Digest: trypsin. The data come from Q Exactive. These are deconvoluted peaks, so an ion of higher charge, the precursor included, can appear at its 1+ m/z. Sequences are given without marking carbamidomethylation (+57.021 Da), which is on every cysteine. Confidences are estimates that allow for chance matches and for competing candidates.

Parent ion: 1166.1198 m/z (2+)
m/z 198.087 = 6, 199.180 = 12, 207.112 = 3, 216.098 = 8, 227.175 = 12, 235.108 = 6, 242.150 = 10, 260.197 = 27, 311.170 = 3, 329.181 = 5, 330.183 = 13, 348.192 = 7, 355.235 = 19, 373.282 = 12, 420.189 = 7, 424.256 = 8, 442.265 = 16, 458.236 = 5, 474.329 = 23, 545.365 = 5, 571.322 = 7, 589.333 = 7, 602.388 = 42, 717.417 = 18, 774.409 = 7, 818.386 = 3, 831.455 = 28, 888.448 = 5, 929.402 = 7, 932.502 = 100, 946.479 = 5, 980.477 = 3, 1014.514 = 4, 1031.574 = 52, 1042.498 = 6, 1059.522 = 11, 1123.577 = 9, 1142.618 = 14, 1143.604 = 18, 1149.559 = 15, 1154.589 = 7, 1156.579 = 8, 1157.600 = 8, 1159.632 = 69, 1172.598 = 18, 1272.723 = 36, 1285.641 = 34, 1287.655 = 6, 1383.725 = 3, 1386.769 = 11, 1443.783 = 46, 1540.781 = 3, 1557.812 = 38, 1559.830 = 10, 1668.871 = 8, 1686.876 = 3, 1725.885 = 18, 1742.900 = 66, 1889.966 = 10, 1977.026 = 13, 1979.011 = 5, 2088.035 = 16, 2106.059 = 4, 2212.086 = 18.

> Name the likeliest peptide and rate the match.
ILQSFGQNGNIQVTNDGATILK
Chance of being right: 99%

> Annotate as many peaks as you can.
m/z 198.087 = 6 int. QS-H2O, 199.180 = 12 a(2), 207.112 = 3 int. SF-CO, 216.098 = 8 int. QS, 227.175 = 12 b(2), 235.108 = 6 int. SF, 242.150 = 10 int. LQ, 260.197 = 27 y(2), 311.170 = 3 int. LQS-H2O, 329.181 = 5 int. LQS, 330.183 = 13 n/a, 348.192 = 7 n/a, 355.235 = 19 b(3), 373.282 = 12 y(3), 420.189 = 7 int. QSFG, 424.256 = 8 b(4)-H2O, 442.265 = 16 b(4), 458.236 = 5 n/a, 474.329 = 23 y(4), 545.365 = 5 y(5), 571.322 = 7 b(5)-H2O, 589.333 = 7 b(5), 602.388 = 42 y(6), 717.417 = 18 y(7), 774.409 = 7 b(7), 818.386 = 3 n/a, 831.455 = 28 y(8), 888.448 = 5 b(8), 929.402 = 7 n/a, 932.502 = 100 y(9), 946.479 = 5 n/a, 980.477 = 3 y(19)-NH3^2, 1014.514 = 4 n/a, 1031.574 = 52 y(10), 1042.498 = 6 b(10)-NH3, 1059.522 = 11 b(10), 1123.577 = 9 n/a, 1142.618 = 14 y(11)-NH3, 1143.604 = 18 n/a, 1149.559 = 15 n/a, 1154.589 = 7 b(11)-H2O, 1156.579 = 8 n/a, 1157.600 = 8 prec-NH3^2, 1159.632 = 69 y(11), 1172.598 = 18 b(11), 1272.723 = 36 y(12), 1285.641 = 34 n/a, 1287.655 = 6 n/a, 1383.725 = 3 n/a, 1386.769 = 11 y(13), 1443.783 = 46 y(14), 1540.781 = 3 y(15)-NH3, 1557.812 = 38 y(15), 1559.830 = 10 n/a, 1668.871 = 8 y(16)-NH3, 1686.876 = 3 n/a, 1725.885 = 18 y(17)-NH3, 1742.900 = 66 y(17), 1889.966 = 10 y(18), 1977.026 = 13 y(19), 1979.011 = 5 n/a, 2088.035 = 16 y(20)-NH3, 2106.059 = 4 n/a, 2212.086 = 18 n/a.

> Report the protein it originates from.
T-complex protein 1 subunit beta (NEMVEDRAFT_v1g191440, A7SMT1), residues 49 to 70.

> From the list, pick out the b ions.
b2, b3, b4, b5, b7, b8, b10 and b11.

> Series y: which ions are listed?
y2, y3, y4, y5, y6, y7, y8, y9, y10, y11, y12, y13, y14, y15, y17, y18 and y19.

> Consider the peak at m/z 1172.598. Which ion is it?
Identity of m/z 1172.598: b(11) - the first 11 residues (ILQSFGQNGNI), charge 1+.